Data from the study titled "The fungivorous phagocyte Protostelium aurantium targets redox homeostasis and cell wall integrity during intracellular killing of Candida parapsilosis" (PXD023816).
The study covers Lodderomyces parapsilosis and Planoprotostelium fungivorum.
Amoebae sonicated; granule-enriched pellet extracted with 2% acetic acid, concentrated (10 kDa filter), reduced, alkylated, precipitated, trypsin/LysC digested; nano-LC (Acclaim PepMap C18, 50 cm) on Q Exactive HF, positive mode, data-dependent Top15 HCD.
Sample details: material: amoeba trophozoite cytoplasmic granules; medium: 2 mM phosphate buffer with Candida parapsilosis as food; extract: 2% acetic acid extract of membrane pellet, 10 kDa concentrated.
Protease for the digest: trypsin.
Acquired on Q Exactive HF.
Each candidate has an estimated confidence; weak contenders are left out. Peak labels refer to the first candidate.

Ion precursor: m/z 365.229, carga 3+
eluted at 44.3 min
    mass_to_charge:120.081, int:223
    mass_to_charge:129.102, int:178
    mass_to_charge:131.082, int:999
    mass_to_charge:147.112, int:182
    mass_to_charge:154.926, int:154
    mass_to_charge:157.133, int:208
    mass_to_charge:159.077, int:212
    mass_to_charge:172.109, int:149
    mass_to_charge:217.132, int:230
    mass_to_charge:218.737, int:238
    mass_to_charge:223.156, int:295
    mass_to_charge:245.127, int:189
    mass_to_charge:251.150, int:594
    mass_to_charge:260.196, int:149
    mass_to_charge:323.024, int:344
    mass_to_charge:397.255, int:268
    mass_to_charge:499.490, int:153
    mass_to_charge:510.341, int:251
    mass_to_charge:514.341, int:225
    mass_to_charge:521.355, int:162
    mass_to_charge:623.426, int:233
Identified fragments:
y1-18	129.102
a2	131.082
y1	147.112
b2	159.077
IH-28 internal	223.156
IH internal	251.150
y2	260.196
y3	397.255
y4	510.341
y5	623.426
First choice: SAQAIIIHLK
P(correct): 50%
Other candidates: SAQAIILHLK (prob. 50%)